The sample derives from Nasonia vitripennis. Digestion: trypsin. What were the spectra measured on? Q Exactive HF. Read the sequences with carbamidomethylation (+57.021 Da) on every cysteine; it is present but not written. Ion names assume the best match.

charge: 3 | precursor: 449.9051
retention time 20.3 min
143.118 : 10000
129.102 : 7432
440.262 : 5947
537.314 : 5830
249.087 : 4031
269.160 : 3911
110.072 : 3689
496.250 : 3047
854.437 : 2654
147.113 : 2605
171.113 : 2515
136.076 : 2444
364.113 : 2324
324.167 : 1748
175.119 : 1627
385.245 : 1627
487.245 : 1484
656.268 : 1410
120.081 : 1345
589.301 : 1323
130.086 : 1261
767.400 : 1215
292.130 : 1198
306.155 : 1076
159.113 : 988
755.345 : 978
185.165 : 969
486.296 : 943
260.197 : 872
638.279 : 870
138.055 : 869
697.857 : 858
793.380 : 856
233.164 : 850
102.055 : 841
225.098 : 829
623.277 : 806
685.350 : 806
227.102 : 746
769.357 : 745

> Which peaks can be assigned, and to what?
175.119 (y_1) | 440.262 (y_4) | 537.314 (y_5) | 269.160 (y_5(2+)) | 767.400 (y_7) | 854.437 (y_8) | 496.250 (y_9(2+)) | 589.301 (y_11(2+)) | 171.113 (b_2) | 487.245 (y_9-18(2+)) | 793.380 (b_8-18) | 143.118 (a_2) | 225.098 (int. HS) | 227.102 (int. EP) | 306.155 (int. SVH-18) | 324.167 (int. SVH) | 102.055 (immonium E) | 110.072 (immonium H)

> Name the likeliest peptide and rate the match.
AVSVHSTEPPAPR, probability 99%